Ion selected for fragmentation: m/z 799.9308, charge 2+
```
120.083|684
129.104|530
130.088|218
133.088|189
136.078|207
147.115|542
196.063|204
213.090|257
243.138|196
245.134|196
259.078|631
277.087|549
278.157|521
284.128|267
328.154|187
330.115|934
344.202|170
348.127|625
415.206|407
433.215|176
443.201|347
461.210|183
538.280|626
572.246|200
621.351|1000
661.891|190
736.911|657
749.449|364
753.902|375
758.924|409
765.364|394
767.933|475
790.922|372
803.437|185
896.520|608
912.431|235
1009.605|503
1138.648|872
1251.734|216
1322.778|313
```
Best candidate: EM[+15.9949]AIELFKPFVMK [near certain, 99%]
Elemental formula: C75H119N15O19S2
Calculated mass: 1597.8248 Da
Error: +13.9 ppm
Share of listed intensity explained: 78%
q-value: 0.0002
Stretches of unproven order: E1-M2, F10-V11
Assignments: immonium F 120.083 | y1-H2O 129.104 | y1-NH3 130.088 | y1 147.115 | b2-CH4SO 213.090 | IE internal 243.138 | b2-H2O 259.078 | b2 277.087 | y2 278.157 | b3-CH4SO 284.128 | b3-H2O 330.115 | PFV internal 344.202 | b3 348.127 | a4 433.215 | b4-H2O 443.201 | b4 461.210 | b9²⁺ 538.280 | b5-H2O 572.246 | y5 621.351 | y11²⁺ 661.891 | y6 749.449 | precursor-CH4SO²⁺ 767.933 | precursor-H2O²⁺ 790.922 | y7 896.520 | y8 1009.605 | y9 1138.648 | y10 1251.734 | y11 1322.778

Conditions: The digestion used trypsin. Instrument = Q Exactive HF-X; fragmentation = HCD.